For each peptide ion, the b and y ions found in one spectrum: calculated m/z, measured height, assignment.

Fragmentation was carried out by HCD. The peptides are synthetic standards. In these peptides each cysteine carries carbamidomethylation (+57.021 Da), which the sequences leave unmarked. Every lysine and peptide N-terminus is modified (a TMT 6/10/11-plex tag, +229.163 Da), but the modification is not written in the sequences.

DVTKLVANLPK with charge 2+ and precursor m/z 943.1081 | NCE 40
  473.328, 100.00 y2
  902.571, 37.01 b4
  1015.655, 36.01 b5
  1299.804, 35.01 b8
  376.276, 28.00 y1
  650.405, 26.00 b8^2+
  1114.724, 26.00 b6
  345.197, 24.00 b1
  1185.761, 15.00 b7
  444.266, 12.00 b2
  545.313, 11.00 b3
  557.865, 10.00 b6^2+
  586.413, 10.00 y3
  870.561, 9.00 y6
  1412.888, 9.00 b9
  508.331, 8.00 b5^2+
  593.384, 8.00 b7^2+
  700.456, 8.00 y4
  771.013, 7.00 y10^2+
  983.645, 6.00 y7

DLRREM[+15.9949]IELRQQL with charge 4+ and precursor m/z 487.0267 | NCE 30
  534.303, 100.00 y12^3+
  345.197, 60.01 b1
  496.609, 10.00 y11^3+
  519.963, 1.00 b10^3+

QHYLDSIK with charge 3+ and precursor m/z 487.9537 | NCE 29
  495.288, 100.00 b2
  691.419, 81.98 y4
  329.679, 81.01 b3^2+
  376.276, 73.00 y1
  443.735, 58.98 b5^2+
  576.392, 54.00 y3
  248.147, 34.01 b2^2+
  804.503, 30.00 y5
  386.221, 26.00 b4^2+
  489.360, 24.00 y2
  658.351, 23.00 b3
  358.229, 11.00 b1
  886.462, 3.00 b5
  771.435, 2.00 b4
  967.566, 2.00 y6
  973.494, 2.00 b6

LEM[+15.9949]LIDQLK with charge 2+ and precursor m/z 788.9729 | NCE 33
  617.418, 100.00 y3
  732.445, 55.57 y4
  343.254, 44.43 b1
  376.276, 44.43 y1
  472.297, 33.33 b2
  845.529, 33.33 y5
  960.527, 33.33 b6
  489.360, 22.22 y2
  619.332, 11.11 b3
  958.613, 11.11 y6
  1201.670, 11.11 b8

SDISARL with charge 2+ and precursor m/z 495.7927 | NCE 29
  430.245, 100.00 b6^2+
  432.229, 74.02 b2
  559.356, 60.99 y5
  703.382, 34.01 b5
  545.313, 28.00 b3
  632.345, 24.00 b4
  446.272, 18.99 y4
  132.102, 14.00 y1
  674.383, 5.00 y6
  288.203, 4.00 y2

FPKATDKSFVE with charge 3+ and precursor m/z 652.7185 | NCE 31
  559.834, 100.00 b6^2+
  790.458, 77.90 y10^2+
  377.239, 58.94 b1
  838.487, 27.36 y5
  451.797, 10.52 b4^2+
  502.321, 8.42 b5^2+
  416.278, 7.37 b3^2+
  148.060, 4.21 y1
  247.129, 3.16 y2
  781.979, 3.16 b8^2+
  953.514, 3.16 y6
  738.463, 2.11 b7^2+
  741.932, 2.11 y9^2+
  1054.562, 2.11 y7
  1125.599, 2.11 y8

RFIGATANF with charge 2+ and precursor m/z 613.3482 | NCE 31
  530.809, 100.00 b8^2+
  473.787, 45.00 b7^2+
  438.269, 37.01 b6^2+
  946.567, 33.01 b7
  875.530, 22.00 b6
  280.129, 21.00 y2
  166.086, 18.01 y1
  1060.610, 15.00 b8
  774.482, 13.00 b5
  386.271, 7.00 b1
  387.745, 7.00 b5^2+
  646.424, 5.00 b3
  703.445, 5.00 b4
  533.340, 4.00 b2
  352.226, 3.00 b4^2+
  351.166, 2.00 y3
  452.214, 1.00 y4

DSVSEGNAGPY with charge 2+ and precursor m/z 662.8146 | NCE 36
  279.134, 100.00 y2
  531.298, 26.00 b3
  918.437, 26.00 b7
  1046.495, 25.00 b9
  336.155, 18.01 y3
  989.474, 18.01 b8
  618.330, 15.00 b4
  747.372, 15.00 b5
  804.394, 13.00 b6
  182.081, 11.00 y1
  432.229, 11.00 b2
  345.197, 10.00 b1
  407.193, 2.00 y4

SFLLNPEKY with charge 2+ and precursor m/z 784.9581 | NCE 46
  464.271, 100.00 b2
  577.355, 79.98 b3
  317.202, 66.99 b1
  765.434, 34.01 y4
  690.439, 26.00 b4
  539.339, 25.00 y2
  804.482, 17.00 b5
  879.477, 6.00 y5
  668.382, 5.00 y3
  383.221, 2.00 y4^2+
  992.561, 1.00 y6
  1105.646, 1.00 y7

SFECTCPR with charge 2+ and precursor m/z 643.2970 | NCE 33
  1014.422, 100.00 b6
  272.172, 74.56 y2
  593.313, 69.09 b3
  854.392, 65.48 b5
  693.281, 58.20 y5
  317.202, 54.54 b1
  969.392, 54.54 y7
  753.344, 38.18 b4
  822.323, 38.18 y6
  175.119, 34.55 y1
  464.271, 30.91 b2
  432.202, 20.00 y3
  533.250, 16.37 y4

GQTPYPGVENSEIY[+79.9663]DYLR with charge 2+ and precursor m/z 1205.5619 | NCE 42
  451.266, 100.00 y3
  415.250, 99.02 b2
  516.298, 72.02 b3
  175.119, 60.99 y1
  287.192, 58.01 b1
  776.414, 37.99 b5
  288.203, 15.00 y2
  566.293, 9.00 y4
  922.407, 9.00 y6
  809.323, 8.00 y5
  930.488, 8.00 b7
  1029.557, 6.00 b8
  613.351, 5.00 b4
  1138.482, 5.00 y8
  1252.525, 5.00 y9
  1158.599, 4.00 b9
  1634.710, 4.00 y13
  1381.567, 3.00 y10

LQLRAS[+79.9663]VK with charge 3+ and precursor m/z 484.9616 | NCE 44
  471.313, 100.00 b2
  376.276, 93.99 y1
  343.254, 75.98 b1
  370.753, 62.01 b4^2+
  584.397, 36.01 b3
  475.344, 32.01 y2
  406.271, 9.00 b5^2+
  811.535, 3.00 b5